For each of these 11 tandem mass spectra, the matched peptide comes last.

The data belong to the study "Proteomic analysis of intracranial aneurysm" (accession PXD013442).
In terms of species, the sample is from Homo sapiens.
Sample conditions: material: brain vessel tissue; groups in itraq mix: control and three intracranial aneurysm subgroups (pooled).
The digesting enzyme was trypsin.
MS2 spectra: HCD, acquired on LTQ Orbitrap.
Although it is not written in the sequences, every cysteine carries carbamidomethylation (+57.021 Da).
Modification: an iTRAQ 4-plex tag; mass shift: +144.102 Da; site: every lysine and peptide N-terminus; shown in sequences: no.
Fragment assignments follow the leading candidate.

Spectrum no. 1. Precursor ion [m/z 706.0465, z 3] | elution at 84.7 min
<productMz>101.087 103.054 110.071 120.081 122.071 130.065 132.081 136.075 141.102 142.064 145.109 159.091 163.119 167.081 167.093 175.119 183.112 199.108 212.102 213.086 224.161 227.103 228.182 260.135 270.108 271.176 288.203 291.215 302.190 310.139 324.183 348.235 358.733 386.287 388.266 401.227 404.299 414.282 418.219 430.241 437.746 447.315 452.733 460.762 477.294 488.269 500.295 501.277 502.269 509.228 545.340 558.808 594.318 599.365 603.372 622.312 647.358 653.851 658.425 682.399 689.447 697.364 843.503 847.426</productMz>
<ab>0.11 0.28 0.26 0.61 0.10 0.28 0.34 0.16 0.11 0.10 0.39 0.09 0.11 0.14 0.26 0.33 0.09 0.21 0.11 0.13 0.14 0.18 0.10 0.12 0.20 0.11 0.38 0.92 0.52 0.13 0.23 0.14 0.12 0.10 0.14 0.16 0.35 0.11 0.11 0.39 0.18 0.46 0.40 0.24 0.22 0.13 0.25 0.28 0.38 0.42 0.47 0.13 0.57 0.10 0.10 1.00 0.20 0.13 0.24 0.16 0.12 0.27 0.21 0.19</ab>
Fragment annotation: 175.119 -> y1 +R, 288.203 -> y2 +L, 545.340 -> y5 +GTV, 658.425 -> y6 +L, 843.503 -> y8 +GQ, 509.228 -> b3 +FCG, 622.312 -> b4 +L, 847.426 -> b6 +PQ, 271.176 -> y2-NH3, 594.318 -> a4, 120.081 -> imm(F), 145.109 -> tag ion
Hits: {"FCGLPQPETVGQLGTVLR": "90%"}
Elemental formula: C91[13C]3H154N25[15N]O27S; Protein: Myeloperoxidase (MPO, P05164); Location: 605-622

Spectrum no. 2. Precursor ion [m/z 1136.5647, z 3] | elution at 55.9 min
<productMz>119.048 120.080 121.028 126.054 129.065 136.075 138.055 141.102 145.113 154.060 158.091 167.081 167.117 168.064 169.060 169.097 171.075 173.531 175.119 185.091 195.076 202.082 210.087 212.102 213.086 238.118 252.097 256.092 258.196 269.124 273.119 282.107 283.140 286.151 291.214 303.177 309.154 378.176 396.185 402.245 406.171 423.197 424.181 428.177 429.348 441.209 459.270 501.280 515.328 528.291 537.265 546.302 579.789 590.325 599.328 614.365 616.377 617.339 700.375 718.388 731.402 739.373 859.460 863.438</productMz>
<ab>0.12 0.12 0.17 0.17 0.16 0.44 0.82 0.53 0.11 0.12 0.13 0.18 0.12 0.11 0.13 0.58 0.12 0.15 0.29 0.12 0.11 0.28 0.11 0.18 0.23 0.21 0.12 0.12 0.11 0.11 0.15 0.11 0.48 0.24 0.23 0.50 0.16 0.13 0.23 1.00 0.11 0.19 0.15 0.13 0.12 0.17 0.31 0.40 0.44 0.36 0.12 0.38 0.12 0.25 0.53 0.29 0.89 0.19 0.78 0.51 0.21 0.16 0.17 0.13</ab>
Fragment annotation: 175.119 -> y1 +R, 303.177 -> y2 +Q, 402.245 -> y3 +V, 515.328 -> y4 +L, 616.377 -> y5 +T, 731.402 -> y6 +D, 859.460 -> y7 +Q, 579.789 -> y10++ +PSD, 258.196 -> b1 +I, 459.270 -> b3 +SN, 546.302 -> b4 +S, 617.339 -> b5 +A, 718.388 -> b6 +T, 158.091 -> y1-NH3, 286.151 -> y2-NH3, 528.291 -> b4-H2O, 599.328 -> b5-H2O, 700.375 -> b6-H2O, 863.438 -> b7-H2O, 141.102 -> internal AP-CO, 167.081 -> internal PS-H2O, 169.097 -> internal AP, 185.091 -> internal PS, 202.082 -> internal SN, 273.119 -> internal NSA, 283.140 -> internal PAN, 428.177 -> internal QPSD, 441.209 -> internal PANSA, 136.075 -> imm(Y)
Hits: {"ISNSATYSGSVAPANSALGQTQPSDQDTLVQR": "90%"}
Elemental formula: C139[13C]3H231N42[15N]O54; Protein: PDZ and LIM domain protein 5 (PDLIM5, Q96HC4); Location: 376-407

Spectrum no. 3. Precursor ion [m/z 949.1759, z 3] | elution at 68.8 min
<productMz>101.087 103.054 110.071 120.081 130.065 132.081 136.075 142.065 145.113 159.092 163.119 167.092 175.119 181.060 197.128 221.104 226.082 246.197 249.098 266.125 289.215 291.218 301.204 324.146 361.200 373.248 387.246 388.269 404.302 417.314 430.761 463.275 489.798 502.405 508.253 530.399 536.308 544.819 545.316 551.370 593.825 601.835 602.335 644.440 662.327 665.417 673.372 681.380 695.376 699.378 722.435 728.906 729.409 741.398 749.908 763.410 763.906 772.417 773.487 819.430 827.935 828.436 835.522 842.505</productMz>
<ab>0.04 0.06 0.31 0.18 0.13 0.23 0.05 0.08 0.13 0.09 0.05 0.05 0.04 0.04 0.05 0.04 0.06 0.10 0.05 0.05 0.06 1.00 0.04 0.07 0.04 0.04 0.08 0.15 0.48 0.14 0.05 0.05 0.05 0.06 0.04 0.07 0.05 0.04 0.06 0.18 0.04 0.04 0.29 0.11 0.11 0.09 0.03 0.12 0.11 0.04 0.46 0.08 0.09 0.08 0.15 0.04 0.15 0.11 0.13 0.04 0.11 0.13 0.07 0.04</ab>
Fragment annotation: 291.218 -> y1 +K, 404.302 -> y2 +I, 551.370 -> y3 +F, 665.417 -> y4 +N, 722.435 -> y5 +G, 835.522 -> y6 +I, 728.906 -> y11++, 417.314 -> b1 +K, 530.399 -> b2 +I, 644.440 -> b3 +N, 773.487 -> b4 +E, 387.246 -> b4++, 430.761 -> b5++ +S, 545.316 -> b7++ +TQ, 602.335 -> b8++ +N, 695.376 -> b9++ +W, 763.906 -> b10++ +H, 827.935 -> b11++ +Q, 842.505 -> b5-H2O, 536.308 -> b7-H2O++, 593.825 -> b8-NH3++, 819.430 -> b11-NH3++, 502.405 -> a2, 266.125 -> internal HQ, 324.146 -> internal WH, 508.253 -> internal HQLE, 110.071 -> imm(H), 120.081 -> imm(F), 159.092 -> imm(W), 729.409 -> y11++ isotope, 828.436 -> b11++ isotope
Hits: {"KINESTQNWHQLENIGNFIK": "99%"}
Elemental formula: C119[13C]9H201N34[15N]3O36; Protein: Calponin-1 (CNN1, P51911); Location: 74-93

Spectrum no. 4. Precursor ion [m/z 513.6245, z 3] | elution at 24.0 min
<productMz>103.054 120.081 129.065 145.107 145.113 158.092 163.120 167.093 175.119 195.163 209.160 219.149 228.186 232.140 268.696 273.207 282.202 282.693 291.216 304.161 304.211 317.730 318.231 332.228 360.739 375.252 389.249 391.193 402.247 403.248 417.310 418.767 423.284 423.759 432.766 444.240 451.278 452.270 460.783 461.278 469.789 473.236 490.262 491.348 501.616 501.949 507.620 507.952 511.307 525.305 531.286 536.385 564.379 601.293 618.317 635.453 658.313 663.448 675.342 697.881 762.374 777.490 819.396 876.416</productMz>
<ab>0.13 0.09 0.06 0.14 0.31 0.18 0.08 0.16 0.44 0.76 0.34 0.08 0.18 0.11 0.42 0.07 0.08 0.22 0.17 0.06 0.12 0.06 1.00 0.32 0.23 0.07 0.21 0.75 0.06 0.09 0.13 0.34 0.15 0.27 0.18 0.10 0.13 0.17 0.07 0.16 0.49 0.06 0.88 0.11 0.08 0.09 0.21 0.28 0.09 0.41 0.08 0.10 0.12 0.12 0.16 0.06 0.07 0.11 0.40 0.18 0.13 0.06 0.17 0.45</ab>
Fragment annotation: 175.119 -> y1 +R, 304.161 -> y2 +E, 391.193 -> y3 +S, 490.262 -> y4 +V, 618.317 -> y5 +Q, 675.342 -> y6 +G, 762.374 -> y7 +S, 819.396 -> y8 +G, 876.416 -> y9 +G, 417.310 -> b1 +K, 209.160 -> b1++, 564.379 -> b2 +F, 282.693 -> b2++, 663.448 -> b3 +V, 332.228 -> b3++, 360.739 -> b4++ +G, 777.490 -> b5 +G, 389.249 -> b5++, 432.766 -> b6++ +S, 461.278 -> b7++ +G, 525.305 -> b8++ +Q, 158.092 -> y1-NH3, 473.236 -> y4-NH3, 601.293 -> y5-NH3, 658.313 -> y6-NH3, 423.759 -> b6-H2O++, 452.270 -> b7-H2O++, 536.385 -> a2, 635.453 -> a3, 507.620 -> precursor-H2O+++, 507.952 -> precursor-NH3+++, 120.081 -> imm(F)
Hits: {"KFVGGSGQVSER": "99%"}
Elemental formula: C61[13C]6H111N19[15N]2O20

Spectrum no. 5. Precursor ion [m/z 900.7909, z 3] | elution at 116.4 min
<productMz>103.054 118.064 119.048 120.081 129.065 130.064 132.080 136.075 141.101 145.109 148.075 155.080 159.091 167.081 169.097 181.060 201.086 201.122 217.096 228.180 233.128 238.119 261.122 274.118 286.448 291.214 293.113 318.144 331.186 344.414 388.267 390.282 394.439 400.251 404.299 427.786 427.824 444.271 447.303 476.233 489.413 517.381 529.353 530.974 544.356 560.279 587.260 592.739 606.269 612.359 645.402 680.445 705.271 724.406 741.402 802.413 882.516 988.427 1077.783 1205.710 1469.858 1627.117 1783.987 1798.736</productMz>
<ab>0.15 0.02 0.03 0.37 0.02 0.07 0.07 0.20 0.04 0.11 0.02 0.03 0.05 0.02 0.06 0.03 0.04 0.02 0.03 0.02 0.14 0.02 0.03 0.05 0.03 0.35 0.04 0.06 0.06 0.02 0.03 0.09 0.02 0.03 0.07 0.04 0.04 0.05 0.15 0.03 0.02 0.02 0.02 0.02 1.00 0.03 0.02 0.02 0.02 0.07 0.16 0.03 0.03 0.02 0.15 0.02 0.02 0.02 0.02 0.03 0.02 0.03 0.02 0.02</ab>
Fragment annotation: 291.214 -> y1 +K, 390.282 -> y2 +V, 447.303 -> y3 +G, 544.356 -> y4 +P, 645.402 -> y5 +T, 331.186 -> b1 +W, 444.271 -> b2 +L, 612.359 -> b4 +PA, 741.402 -> b5 +E, 141.101 -> internal PA-CO, 155.080 -> internal PG, 169.097 -> internal PA, 201.086 -> internal AE, 201.122 -> internal SL, 233.128 -> internal PY-CO, 261.122 -> internal PY, 293.113 -> internal EY, 318.144 -> internal PYG, 705.271 -> internal PAEYED, 120.081 -> imm(F), 136.075 -> imm(Y), 159.091 -> imm(W), 145.109 -> tag ion
Hits: {"WLPAEYEDGFSLPYGWTPGVK": "90%"}
Elemental formula: C125[13C]6H182N26[15N]2O34; Protein: Myeloperoxidase (MPO, P05164); Location: 198-218

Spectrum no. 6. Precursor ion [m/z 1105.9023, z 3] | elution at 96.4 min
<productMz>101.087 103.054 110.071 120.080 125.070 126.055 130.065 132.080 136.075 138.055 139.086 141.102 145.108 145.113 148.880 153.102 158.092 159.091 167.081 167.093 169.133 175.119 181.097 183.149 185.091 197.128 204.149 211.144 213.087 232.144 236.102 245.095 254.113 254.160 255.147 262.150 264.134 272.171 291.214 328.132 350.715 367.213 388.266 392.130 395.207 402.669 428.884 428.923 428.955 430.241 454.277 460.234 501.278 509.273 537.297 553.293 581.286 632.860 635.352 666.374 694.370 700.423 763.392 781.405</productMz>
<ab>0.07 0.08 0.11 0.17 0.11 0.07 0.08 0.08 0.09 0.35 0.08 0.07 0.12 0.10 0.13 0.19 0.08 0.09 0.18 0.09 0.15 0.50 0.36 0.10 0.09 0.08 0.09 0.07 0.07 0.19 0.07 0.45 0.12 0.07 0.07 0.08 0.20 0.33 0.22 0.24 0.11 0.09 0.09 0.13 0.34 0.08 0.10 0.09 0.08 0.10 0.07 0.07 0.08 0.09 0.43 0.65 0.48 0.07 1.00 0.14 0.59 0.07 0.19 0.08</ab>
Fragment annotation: 175.119 -> y1 +R, 262.150 -> y2 +S, 635.352 -> y5 +PYI, 454.277 -> y6++ +K, 632.860 -> y9++ +DEI, 232.144 -> b1 +S, 395.207 -> b2 +Y, 581.286 -> b3 +W, 694.370 -> b4 +L, 781.405 -> b5 +S, 158.092 -> y1-NH3, 763.392 -> b5-H2O, 204.149 -> a1, 367.213 -> a2, 553.293 -> a3, 666.374 -> a4, 169.133 -> internal PV-CO, 183.149 -> internal PL-CO, 197.128 -> internal PV, 211.144 -> internal PL, 245.095 -> internal PM(ox), 392.130 -> internal PM(ox)M(ox), 136.075 -> imm(Y), 159.091 -> imm(W), 145.108 -> tag ion
Hits: {"SYWLSTTAPLPM(ox)M(ox)PVAEDEIKPYISR": "90%"}
Elemental formula: C145[13C]6H235N33[15N]2O44S2; Protein: Collagen alpha-2(IV) chain (COL4A2, P08572); Location: 1564-1589

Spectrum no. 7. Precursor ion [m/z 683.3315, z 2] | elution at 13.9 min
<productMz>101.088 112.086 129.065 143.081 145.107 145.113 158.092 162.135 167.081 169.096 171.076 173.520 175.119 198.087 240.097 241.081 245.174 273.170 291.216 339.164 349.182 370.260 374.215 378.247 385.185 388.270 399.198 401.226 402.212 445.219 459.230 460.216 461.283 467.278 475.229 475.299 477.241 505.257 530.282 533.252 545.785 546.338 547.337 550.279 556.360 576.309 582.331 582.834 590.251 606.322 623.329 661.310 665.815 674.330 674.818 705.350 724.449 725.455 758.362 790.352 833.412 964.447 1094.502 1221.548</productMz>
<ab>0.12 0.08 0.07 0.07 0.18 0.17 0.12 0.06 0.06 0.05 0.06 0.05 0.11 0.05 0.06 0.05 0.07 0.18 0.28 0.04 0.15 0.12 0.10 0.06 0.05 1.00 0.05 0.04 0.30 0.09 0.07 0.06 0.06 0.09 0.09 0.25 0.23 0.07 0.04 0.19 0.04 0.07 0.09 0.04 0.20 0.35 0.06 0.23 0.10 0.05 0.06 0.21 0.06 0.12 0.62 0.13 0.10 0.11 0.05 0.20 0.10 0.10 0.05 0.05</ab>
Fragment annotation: 175.119 -> y1 +R, 349.182 -> y3 +SS, 477.241 -> y4 +Q, 576.309 -> y5 +V, 705.350 -> y6 +E, 833.412 -> y7 +Q, 964.447 -> y8 +M, 273.170 -> b1 +Q, 402.212 -> b2 +E, 533.252 -> b3 +M, 661.310 -> b4 +Q, 790.352 -> b5 +E, 158.092 -> y1-NH3, 459.230 -> y4-H2O, 460.216 -> y4-NH3, 385.185 -> b2-NH3, 245.174 -> a1, 374.215 -> a2, 505.257 -> a3, 674.330 -> precursor-H2O++, 674.818 -> precursor-NH3++, 112.086 -> imm(R-NH3), 145.107 -> tag ion
Hits: {"QEMQEVQSSR": "99%"}
Elemental formula: C51[13C]3H92N17[15N]O21S; Protein: Heterogeneous nuclear ribonucleoproteins A2/B1 (HNRNPA2B1, P22626); Location: 191-200

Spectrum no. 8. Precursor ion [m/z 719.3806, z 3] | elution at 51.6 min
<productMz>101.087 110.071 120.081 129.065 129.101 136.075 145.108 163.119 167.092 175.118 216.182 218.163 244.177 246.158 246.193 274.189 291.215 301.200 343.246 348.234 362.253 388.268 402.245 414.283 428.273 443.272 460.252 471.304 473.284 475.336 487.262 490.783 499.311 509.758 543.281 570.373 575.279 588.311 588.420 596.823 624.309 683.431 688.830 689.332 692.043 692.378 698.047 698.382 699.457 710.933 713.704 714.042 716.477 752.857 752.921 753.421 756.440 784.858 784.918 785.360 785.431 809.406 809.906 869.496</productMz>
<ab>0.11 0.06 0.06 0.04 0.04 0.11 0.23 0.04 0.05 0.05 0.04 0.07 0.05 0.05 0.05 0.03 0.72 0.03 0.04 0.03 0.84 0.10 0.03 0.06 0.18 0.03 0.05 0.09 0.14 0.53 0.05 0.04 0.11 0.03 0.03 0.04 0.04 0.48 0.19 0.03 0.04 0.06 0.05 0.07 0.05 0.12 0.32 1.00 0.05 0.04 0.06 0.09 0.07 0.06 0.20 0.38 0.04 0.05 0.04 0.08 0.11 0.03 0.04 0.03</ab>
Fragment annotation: 291.215 -> y1 +K, 362.253 -> y2 +A, 475.336 -> y3 +I, 588.420 -> y4 +L, 716.477 -> y5 +Q, 784.918 -> y11++, 246.158 -> b1 +T, 473.284 -> b3 +LN, 588.311 -> b4 +D, 784.858 -> b11++, 274.189 -> y1-NH3, 699.457 -> y5-NH3, 752.921 -> y11-CH4SO++, 218.163 -> a1, 698.047 -> precursor-CH4SO+++, 713.704 -> precursor-NH3+++, 136.075 -> imm(Y), 145.108 -> tag ion, 714.042 -> precursor-NH3+++ isotope, 785.360 -> b11++ isotope
Hits: {"TLNDM(ox)RQEYEQLIAK": "99%"}
Elemental formula: C87[13C]6H154N24[15N]2O30S; Protein: Keratin, type I cytoskeletal 9 (KRT9, P35527); Location: 322-336

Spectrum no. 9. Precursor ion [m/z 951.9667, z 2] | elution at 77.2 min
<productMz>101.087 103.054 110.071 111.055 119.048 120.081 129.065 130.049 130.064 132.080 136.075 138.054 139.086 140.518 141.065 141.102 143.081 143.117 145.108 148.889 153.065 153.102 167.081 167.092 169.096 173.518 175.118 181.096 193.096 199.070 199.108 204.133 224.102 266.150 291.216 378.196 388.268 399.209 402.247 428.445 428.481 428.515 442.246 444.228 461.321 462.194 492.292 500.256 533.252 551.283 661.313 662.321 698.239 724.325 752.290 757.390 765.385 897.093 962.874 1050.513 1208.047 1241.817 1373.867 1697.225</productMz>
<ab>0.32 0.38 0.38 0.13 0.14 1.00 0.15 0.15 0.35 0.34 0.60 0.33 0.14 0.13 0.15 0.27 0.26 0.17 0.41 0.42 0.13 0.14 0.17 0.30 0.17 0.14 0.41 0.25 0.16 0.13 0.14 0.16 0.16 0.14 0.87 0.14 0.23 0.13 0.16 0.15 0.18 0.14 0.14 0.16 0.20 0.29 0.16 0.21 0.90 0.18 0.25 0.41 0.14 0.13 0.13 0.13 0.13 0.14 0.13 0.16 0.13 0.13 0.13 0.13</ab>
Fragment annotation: 175.118 -> y1 +R, 399.209 -> y3 +HS, 500.256 -> y4 +T, 757.390 -> y7 +GSL, 533.252 -> b3 +ICD, 661.313 -> b4 +Q, 110.071 -> imm(H), 145.108 -> tag ion
Hits: {"ICDQWDALGSLTHSR": "90%"}
Elemental formula: C78[13C]3H127N24[15N]O26S; Protein: Alpha-actinin-4 (ACTN4, O43707); Location: 498-512

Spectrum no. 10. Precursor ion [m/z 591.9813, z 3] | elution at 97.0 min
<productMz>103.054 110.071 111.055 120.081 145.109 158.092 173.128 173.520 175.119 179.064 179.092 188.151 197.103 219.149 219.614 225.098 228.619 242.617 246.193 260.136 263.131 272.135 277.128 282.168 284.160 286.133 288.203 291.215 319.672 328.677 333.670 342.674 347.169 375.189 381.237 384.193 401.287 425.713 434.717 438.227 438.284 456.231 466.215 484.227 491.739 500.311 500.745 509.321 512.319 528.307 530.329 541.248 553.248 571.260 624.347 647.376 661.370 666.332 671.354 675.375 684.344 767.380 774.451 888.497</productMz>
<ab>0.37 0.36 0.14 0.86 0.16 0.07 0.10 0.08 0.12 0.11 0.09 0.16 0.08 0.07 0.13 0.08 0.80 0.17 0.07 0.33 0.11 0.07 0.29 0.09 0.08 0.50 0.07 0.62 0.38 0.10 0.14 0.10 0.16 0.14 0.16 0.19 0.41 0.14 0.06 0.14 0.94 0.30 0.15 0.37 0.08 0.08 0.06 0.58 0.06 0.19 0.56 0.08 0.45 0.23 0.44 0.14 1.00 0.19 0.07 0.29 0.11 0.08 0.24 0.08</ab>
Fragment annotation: 175.119 -> y1 +R, 288.203 -> y2 +L, 401.287 -> y3 +I, 530.329 -> y4 +E, 661.370 -> y5 +M, 774.451 -> y6 +I, 888.497 -> y7 +N, 260.136 -> b1 +D, 347.169 -> b2 +S, 484.227 -> b3 +H, 242.617 -> b3++, 571.260 -> b4 +S, 286.133 -> b4++, 684.344 -> b5 +L, 342.674 -> b5++, 500.745 -> b8++ +TTN, 158.092 -> y1-NH3, 512.319 -> y4-H2O, 466.215 -> b3-H2O, 553.248 -> b4-H2O, 277.128 -> b4-H2O++, 666.332 -> b5-H2O, 333.670 -> b5-H2O++, 767.380 -> b6-H2O, 384.193 -> b6-H2O++, 434.717 -> b7-H2O++, 491.739 -> b8-H2O++, 456.231 -> a3, 197.103 -> internal SH-CO, 225.098 -> internal SH, 110.071 -> imm(H), 145.109 -> tag ion
Hits: {"DSHSLTTNIMEILR": "99%"}
Elemental formula: C72[13C]3H128N21[15N]O25S; Protein: Fibrinogen alpha chain (FGA, P02671); Location: 101-114

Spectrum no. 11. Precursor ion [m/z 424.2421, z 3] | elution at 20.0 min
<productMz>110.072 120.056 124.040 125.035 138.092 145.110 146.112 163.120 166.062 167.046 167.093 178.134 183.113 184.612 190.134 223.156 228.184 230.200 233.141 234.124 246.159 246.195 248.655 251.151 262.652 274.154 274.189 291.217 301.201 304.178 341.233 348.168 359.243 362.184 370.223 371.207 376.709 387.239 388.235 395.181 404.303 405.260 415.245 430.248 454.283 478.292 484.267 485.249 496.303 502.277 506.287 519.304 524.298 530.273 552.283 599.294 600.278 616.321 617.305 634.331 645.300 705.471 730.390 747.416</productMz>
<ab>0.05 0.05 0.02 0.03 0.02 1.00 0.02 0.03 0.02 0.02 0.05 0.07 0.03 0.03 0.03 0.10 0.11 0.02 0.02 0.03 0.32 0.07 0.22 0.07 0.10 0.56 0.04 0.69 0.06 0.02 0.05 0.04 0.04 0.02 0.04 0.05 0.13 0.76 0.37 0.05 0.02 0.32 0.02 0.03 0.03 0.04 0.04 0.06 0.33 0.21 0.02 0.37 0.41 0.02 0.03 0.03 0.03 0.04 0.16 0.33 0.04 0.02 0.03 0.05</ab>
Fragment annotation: 291.217 -> y1 +K, 146.112 -> y1++, 405.260 -> y2 +N, 519.304 -> y3 +N, 634.331 -> y4 +D, 747.416 -> y5 +L, 274.154 -> b1 +E, 387.239 -> b2 +L, 524.298 -> b3 +H, 262.652 -> b3++, 376.709 -> b5++ +LD, 274.189 -> y1-NH3, 388.235 -> y2-NH3, 502.277 -> y3-NH3, 616.321 -> y4-H2O, 617.305 -> y4-NH3, 730.390 -> y5-NH3, 506.287 -> b3-H2O, 246.159 -> a1, 359.243 -> a2, 496.303 -> a3, 223.156 -> internal LH-CO, 251.151 -> internal LH, 110.072 -> imm(H), 145.110 -> tag ion
Hits: {"ELHLDNNK": "90%"}
Elemental formula: C49[13C]6H91N15[15N]2O17